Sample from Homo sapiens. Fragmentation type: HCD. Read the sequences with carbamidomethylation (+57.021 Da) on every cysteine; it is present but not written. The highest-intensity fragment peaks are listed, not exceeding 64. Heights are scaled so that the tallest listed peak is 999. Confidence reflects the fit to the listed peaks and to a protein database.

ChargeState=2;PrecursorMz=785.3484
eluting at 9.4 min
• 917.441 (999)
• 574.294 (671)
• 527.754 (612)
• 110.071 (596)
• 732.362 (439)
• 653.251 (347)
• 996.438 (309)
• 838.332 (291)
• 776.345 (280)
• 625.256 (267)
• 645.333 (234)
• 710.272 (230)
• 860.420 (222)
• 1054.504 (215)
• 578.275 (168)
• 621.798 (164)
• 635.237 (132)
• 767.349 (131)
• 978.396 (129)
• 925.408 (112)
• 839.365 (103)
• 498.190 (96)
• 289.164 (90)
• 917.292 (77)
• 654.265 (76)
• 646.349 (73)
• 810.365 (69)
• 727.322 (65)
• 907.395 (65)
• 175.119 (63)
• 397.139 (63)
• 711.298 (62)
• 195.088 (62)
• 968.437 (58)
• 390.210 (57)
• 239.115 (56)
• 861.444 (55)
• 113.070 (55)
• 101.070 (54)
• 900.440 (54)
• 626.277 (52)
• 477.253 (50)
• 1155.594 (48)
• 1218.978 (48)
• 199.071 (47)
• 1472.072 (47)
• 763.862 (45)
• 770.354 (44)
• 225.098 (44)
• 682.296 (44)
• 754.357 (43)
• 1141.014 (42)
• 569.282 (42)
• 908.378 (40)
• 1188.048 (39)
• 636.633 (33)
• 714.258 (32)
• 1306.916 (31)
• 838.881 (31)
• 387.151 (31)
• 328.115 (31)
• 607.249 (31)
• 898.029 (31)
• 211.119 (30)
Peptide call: [Gln->pyro-Glu]-QSESTHGQSAPSTGGR
Probability: 0.99
Next best: -
Modifications: cyclisation to pyroglutamate on the N-terminus
Monoisotopic mass: 1568.6815 Da
Precursor mass error: +0.5 ppm
Intensity explained: 74%
Measured neutral mass: 1568.682 Da
Fragment annotation: {"y10": 917.441, "y6": 574.294, "y11^2+": 527.754, "imm(H)": 110.071, "y8": 732.362, "b6": 653.251, "b8": 838.332, "parent-H2O^2+": 776.345, "a6": 625.256, "y7": 645.333, "b7": 710.272, "y9": 860.420, "y11": 1054.504, "y12^2+": 578.275, "y13^2+": 621.798, "b6-H2O": 635.237, "b10-H2O": 978.396, "y3": 289.164, "y1": 175.119, "b4-H2O": 397.139, "internal-HG": 195.088, "y4": 390.210, "internal-TH": 239.115, "imm(Q)": 101.070, "b2": 199.071, "b3": 328.115, "internal-TH-CO": 211.119}